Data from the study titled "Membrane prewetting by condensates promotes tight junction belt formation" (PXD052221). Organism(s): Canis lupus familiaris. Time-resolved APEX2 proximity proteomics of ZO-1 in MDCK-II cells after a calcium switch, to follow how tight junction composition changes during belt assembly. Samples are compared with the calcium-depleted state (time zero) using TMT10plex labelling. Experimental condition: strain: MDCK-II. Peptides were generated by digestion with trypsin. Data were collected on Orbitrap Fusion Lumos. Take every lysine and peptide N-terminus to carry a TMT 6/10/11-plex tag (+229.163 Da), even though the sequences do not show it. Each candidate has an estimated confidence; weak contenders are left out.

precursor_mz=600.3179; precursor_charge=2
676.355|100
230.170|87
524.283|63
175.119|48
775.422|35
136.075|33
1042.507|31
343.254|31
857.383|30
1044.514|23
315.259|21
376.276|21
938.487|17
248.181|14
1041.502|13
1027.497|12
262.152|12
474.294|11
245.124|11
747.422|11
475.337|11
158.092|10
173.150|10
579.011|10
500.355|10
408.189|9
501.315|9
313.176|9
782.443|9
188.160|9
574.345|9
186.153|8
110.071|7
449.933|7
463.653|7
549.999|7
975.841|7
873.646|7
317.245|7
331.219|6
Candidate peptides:
1) IMSDVYSR (0.99)
Chemical formula: C49[13C]4H87N12[15N]O16S | Calculated monoisotopic mass: 1198.6219 Da | Mass error: -0.5 ppm | Matched intensity: 67% | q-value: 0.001 | Stretches of unproven order: S3-D4
Interpreted peaks:
676.355|100 "b4"
230.170|87 "cleaved tag"
524.283|63 "y4"
175.119|48 "y1"
775.422|35 "b5"
136.075|33 "imm. Y"
1042.507|31 "unassigned"
343.254|31 "b1"
857.383|30 "y7"
1044.514|23 "unassigned"
315.259|21 "a1"
376.276|21 "unassigned"
938.487|17 "b6"
248.181|14 "unassigned"
1041.502|13 "unassigned"
1027.497|12 "unassigned"
262.152|12 "y2"
474.294|11 "b2"
245.124|11 "y2-NH3"
747.422|11 "a5"
475.337|11 "unassigned"
158.092|10 "y1-NH3"
173.150|10 "unassigned"
579.011|10 "unassigned"
500.355|10 "unassigned"
408.189|9 "y3-NH3"
501.315|9 "unassigned"
313.176|9 "unassigned"
782.443|9 "unassigned"
188.160|9 "unassigned"
574.345|9 "unassigned"
186.153|8 "unassigned"
110.071|7 "unassigned"
449.933|7 "unassigned"
463.653|7 "unassigned"
549.999|7 "unassigned"
975.841|7 "unassigned"
873.646|7 "unassigned"
317.245|7 "unassigned"
331.219|6 "unassigned"